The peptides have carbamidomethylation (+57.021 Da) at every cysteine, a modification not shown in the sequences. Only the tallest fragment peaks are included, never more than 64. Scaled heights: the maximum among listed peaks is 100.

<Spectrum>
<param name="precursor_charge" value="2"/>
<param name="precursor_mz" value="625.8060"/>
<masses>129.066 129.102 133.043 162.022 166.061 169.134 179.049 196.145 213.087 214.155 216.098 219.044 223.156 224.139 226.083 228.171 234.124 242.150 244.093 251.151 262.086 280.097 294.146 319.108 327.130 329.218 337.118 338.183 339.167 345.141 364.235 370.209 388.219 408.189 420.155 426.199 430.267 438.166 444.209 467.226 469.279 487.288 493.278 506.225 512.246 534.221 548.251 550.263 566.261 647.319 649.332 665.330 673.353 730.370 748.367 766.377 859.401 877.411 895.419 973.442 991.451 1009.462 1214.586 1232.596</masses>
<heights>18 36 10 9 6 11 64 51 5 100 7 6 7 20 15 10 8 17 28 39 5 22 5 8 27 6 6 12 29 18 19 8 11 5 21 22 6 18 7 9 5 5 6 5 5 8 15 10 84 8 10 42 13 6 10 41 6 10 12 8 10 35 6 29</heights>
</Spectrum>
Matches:
#1 QINETVKTGTC - 99%
Precursor mass error: +0.2 ppm; Intensity explained: 66%; Bond coverage: 9 of 10; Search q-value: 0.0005; From protein: Adenosine kinase (adk-1, Q93934); Measured neutral mass: 1249.597 Da; Peptide ends: one end was not made by the enzyme
Interpreted peaks: 214.155 -> a2+, 566.261 -> y5+, 179.049 -> y1+, 665.330 -> y6+, 766.377 -> y7+, 1009.462 -> y9+, 339.167 -> b3-NH3+, 244.093 -> internal NE, 327.130 -> internal NET-H2O, 280.097 -> y2+, 420.155 -> y4-H2O+, 224.139 -> b2-H2O+, 438.166 -> y4+, 345.141 -> internal NET, 242.150 -> b2+, 548.251 -> y5-H2O+, 226.083 -> internal NE-H2O, 895.419 -> y8+, 338.183 -> b3-H2O+, 388.219 -> internal KTGT, 748.367 -> y7-H2O+, 877.411 -> y8-H2O+, 133.043 -> imm C(cam), 991.451 -> y9-H2O+, 228.171 -> internal VK, 467.226 -> b4-H2O+, 319.108 -> y3-H2O+, 647.319 -> y6-H2O+, 444.209 -> internal NETV, 216.098 -> internal NE-CO, 430.267 -> internal TVKT, 329.218 -> internal TVK, 337.118 -> y3+, 262.086 -> y2-H2O+

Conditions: The sample was obtained from Caenorhabditis elegans. The study asks whether the disordered C-terminal domain of the synaptonemal complex protein SYP-4 carries phosphorylation sites that regulate meiotic crossovers in C. elegans. HA-tagged SYP-4 was immunoprecipitated from meiotic nuclei of synchronised young adults (three biological replicates; two trypsin-digested, one chymotrypsin-digested) and analysed for phosphosites. There are no treatment or genotype comparisons. Sample conditions: strain: syp-4::ha(ie29); gfp::cosa-1(meIs8); genotype: HA-tagged SYP-4, GFP-tagged COSA-1; material: meiotic nuclei from germline; time: young adult (48 hours after L1); medium: peptone-enriched nematode growth medium with E. coli OP50; treatment: bait: anti-HA antibody (SYP-4::HA); extract: anti-HA immunoprecipitation, in-gel digestion. Protease used: chymotrypsin.